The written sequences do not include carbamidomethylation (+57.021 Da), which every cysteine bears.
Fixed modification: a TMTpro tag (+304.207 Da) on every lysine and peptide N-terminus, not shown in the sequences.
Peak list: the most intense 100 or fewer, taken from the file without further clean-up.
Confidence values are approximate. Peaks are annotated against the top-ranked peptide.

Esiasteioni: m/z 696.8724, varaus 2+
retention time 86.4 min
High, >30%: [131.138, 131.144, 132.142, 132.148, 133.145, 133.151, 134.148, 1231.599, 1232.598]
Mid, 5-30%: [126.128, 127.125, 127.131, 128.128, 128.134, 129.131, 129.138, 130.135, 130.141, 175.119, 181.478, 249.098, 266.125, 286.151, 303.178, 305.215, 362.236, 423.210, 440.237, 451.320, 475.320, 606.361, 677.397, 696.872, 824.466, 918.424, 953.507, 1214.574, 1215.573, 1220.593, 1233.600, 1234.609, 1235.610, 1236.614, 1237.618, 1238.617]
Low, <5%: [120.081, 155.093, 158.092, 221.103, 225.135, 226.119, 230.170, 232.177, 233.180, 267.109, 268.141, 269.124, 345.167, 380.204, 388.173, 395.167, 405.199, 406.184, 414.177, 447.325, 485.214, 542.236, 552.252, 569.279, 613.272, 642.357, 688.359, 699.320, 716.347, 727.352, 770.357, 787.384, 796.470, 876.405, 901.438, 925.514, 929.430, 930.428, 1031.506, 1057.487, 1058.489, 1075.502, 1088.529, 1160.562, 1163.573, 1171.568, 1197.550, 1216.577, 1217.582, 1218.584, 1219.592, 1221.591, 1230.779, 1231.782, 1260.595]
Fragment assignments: 175.119 = y1; 303.178 = y2; 440.237 = y3; 569.279 = y4; 716.347 = y5; 787.384 = y6; 918.424 = y7; 1031.506 = y8; 362.236 = b1; 475.320 = b2; 606.361 = b3; 677.397 = b4; 824.466 = b5; 953.507 = b6; 158.092 = y1-NH3; 286.151 = y2-NH3; 423.210 = y3-NH3; 552.252 = y4-NH3; 699.320 = y5-NH3; 770.357 = y6-NH3; 447.325 = a2; 796.470 = a5; 925.514 = a6; 688.359 = precursor-NH3++; 696.872 = precursor++; 395.167 = int EHQ; 414.177 = int FEH; 485.214 = int AFEH; 542.236 = int FEHQ; 120.081 = F immonium; 305.215 = intact tag; 126.128 = reporter; 127.125 = reporter; 127.131 = reporter; 128.128 = reporter; 128.134 = reporter; 129.131 = reporter; 129.138 = reporter; 130.135 = reporter; 130.141 = reporter; 131.138 = reporter; 131.144 = reporter; 132.142 = reporter; 132.148 = reporter; 133.145 = reporter; 133.151 = reporter; 134.148 = reporter
Assignment: GLMAFEHQR (99%)
Modifications: only the fixed ones; Formula: C55[13C]7H98N16[15N]2O16S; Calculated monoisotopic mass: 1391.7304 Da; Error: -0.1 ppm; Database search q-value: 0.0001; Species: Mus musculus; Residues whose order the peaks leave open: none

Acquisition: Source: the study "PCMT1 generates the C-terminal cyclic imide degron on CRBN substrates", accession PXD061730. Organisms in this study: Homo sapiens and Mus musculus. Recorded for this sample: run type: fraction series; material: hippocampus; tmt channels: wild type and Crbn knockout mice (4 each); fraction: 14. For digestion, trypsin was used. The measurements used Orbitrap Eclipse as the mass spectrometer and HCD for fragmentation.